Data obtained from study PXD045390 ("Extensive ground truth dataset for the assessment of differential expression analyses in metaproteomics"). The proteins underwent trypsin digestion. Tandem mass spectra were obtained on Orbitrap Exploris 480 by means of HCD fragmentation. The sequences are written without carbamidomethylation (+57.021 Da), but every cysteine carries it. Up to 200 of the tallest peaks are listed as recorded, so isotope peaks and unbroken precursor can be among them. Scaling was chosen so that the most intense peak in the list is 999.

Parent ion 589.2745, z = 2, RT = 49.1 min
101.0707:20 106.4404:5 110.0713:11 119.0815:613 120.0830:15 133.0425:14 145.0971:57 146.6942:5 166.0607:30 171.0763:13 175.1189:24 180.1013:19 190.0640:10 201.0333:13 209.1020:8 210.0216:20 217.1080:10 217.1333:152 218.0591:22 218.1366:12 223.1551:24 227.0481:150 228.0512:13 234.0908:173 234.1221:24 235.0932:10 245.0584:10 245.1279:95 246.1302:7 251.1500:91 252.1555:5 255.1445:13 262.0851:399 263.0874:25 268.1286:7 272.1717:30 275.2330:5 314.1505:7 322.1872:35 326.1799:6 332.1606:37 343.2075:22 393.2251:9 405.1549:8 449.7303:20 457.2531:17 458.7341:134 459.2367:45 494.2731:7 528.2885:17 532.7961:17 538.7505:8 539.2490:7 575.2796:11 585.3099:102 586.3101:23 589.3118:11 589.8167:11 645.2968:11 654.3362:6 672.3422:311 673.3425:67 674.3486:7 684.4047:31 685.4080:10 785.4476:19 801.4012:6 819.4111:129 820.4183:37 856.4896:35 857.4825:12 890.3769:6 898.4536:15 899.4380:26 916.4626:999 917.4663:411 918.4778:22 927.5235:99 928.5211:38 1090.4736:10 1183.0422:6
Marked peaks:
- 175.1189: y1 +R
- 272.1717: y2 +P
- 343.2075: y3 +A
- 457.2531: y4 +N
- 528.2885: y5 +A
- 585.3099: y6 +G
- 672.3422: y7 +S
- 819.4111: y8 +F
- 916.4626: y9 +P
- 458.7341: y9++
- 538.7505: y10++ +C
- 262.0851: b2 +TC
- 255.1445: y2-NH3
- 326.1799: y3-NH3
- 654.3362: y7-H2O
- 801.4012: y8-H2O
- 898.4536: y9-H2O
- 899.4380: y9-NH3
- 449.7303: y9-H2O++
- 234.0908: a2
- 217.1333: PF-CO internal
- 245.1279: PF internal
- 314.1505: PFS-H2O internal
- 332.1606: PFS internal
- 120.0830: F immonium
- 133.0425: C(cam) immonium
- 218.1366: PF-CO internal isotope
- 235.0932: a2 isotope
- 246.1302: PF internal isotope
- 263.0874: b2 isotope
- 459.2367: y9++ isotope
- 539.2490: y10++ isotope
- 586.3101: y6 isotope
- 673.3425: y7 isotope
- 674.3486: y7 2nd isotope
- 820.4183: y8 isotope
- 917.4663: y9 isotope
- 918.4778: y9 2nd isotope
Peptide: TCPFSGANAPR
Certainty: 99%
Mods: only the fixed ones
Molecular formula: C49H76N16O16S
Share of listed intensity explained: 69%
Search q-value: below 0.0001
Taxon: Rhizobium johnstonii
Likely also present: LHAATPAIVER [z=2] - b2 251.1500, b3 322.1872, b4 393.2251, b5 494.2731, y6 684.4047, y7 785.4476, y8 856.4896, y9 927.5235